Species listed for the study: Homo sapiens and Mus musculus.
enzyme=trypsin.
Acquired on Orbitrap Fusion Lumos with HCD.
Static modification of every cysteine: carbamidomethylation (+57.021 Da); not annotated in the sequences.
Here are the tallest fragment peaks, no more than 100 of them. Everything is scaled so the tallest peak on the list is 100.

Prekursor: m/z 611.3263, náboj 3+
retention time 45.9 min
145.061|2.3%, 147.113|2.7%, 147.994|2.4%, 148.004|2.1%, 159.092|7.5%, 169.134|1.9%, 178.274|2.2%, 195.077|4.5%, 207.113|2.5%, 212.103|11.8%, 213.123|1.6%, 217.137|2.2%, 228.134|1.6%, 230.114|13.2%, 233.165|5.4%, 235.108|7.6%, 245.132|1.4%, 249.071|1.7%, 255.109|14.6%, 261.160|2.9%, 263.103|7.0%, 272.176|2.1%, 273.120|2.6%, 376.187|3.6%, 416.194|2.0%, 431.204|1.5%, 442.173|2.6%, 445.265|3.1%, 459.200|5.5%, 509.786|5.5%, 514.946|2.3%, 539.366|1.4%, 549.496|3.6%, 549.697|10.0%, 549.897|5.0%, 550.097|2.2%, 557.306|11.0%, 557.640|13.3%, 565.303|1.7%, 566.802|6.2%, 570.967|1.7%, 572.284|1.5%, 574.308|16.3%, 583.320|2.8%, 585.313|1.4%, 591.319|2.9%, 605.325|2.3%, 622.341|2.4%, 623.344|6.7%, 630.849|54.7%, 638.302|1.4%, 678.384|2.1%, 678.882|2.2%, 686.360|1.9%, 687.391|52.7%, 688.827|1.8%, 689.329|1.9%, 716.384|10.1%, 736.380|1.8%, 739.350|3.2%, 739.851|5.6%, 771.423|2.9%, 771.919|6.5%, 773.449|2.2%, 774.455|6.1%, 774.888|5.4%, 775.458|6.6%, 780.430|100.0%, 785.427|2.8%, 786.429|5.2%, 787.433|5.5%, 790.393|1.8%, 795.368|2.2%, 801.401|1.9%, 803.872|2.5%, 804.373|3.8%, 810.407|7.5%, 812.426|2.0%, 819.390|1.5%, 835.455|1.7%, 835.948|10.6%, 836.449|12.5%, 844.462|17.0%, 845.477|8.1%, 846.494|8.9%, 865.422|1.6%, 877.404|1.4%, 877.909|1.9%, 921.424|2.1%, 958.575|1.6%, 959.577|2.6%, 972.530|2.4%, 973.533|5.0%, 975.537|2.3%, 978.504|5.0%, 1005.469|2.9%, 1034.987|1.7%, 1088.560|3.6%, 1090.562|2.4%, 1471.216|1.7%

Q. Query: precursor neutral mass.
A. From (m/z − 1.00728) × 3 we get 1830.957 Da.

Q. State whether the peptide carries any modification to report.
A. Yes. Present: carbamylation on the N-terminus.

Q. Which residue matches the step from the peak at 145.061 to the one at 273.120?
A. The separation is 128.059, consistent with glutamine (Q) at residue mass 128.059.

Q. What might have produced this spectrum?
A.
* (carb)-TQWILEEIESRRTK (confidence 90%)

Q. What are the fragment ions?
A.
b1	145.061
y1	147.113
immonium W	159.092
b2-H2O	255.109
b2	273.120
a3	431.204
b3-NH3	442.173
y7²⁺	445.265
b3	459.200
y8²⁺	509.786
y9-H2O²⁺	565.303
b4	572.284
y9²⁺	574.308
p-H2O³⁺	605.325
y10-NH3²⁺	622.341
y10²⁺	630.849
y11-H2O²⁺	678.384
y11-NH3²⁺	678.882
y11²⁺	687.391
y12-H2O²⁺	771.423
y12-NH3²⁺	771.919
y12²⁺	780.430
y13-H2O²⁺	835.455
y13-NH3²⁺	835.948
y13-NH3²⁺ iso1	836.449
y13²⁺	844.462

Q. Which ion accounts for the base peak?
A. You are looking at y12²⁺ at m/z 780.430, which corresponds to the last 12 residues (WILEEIESRRTK), charge 2+.